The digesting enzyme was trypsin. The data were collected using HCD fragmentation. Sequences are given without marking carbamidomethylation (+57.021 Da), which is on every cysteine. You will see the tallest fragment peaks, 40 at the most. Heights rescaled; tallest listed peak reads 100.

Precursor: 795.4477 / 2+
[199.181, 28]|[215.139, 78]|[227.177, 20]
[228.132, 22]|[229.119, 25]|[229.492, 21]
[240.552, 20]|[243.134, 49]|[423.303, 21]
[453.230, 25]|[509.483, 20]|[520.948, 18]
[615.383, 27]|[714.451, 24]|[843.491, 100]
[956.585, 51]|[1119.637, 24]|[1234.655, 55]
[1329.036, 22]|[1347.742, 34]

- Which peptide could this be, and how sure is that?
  {"EILDYIEVVDLIR": 0.99}

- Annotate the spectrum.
  843.491: y7, 215.139: a2, 1234.655: y10, 956.585: y8, 243.134: b2, 1347.742: y11, 199.181: IL-CO internal, 615.383: y5, 453.230: b4-H2O, 229.119: LD internal, 714.451: y6, 1119.637: y9, 227.177: IL internal

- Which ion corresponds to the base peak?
  m/z 843.491 = y7; the last 7 residues (EVVDLIR), charge 1+.

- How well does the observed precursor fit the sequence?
  The theoretical m/z is 795.4429, which gives an error of +6.0 ppm.